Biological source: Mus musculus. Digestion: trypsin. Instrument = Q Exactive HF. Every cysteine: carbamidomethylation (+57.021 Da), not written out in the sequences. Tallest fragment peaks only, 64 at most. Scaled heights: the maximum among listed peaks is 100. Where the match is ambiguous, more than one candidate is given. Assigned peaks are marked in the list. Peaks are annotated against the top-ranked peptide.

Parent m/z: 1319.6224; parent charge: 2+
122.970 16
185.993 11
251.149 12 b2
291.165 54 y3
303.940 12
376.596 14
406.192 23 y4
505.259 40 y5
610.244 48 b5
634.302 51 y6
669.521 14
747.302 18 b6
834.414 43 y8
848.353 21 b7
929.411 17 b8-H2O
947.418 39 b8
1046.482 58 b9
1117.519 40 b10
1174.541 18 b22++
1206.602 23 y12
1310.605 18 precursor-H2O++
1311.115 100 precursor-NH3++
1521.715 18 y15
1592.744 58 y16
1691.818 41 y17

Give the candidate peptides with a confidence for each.
#1 LHDEDHTVVASNNGPAFTVEVDGSK (confidence 99%)

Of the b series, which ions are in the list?
b2, b5, b6, b7, b8, b9, b10 and b22.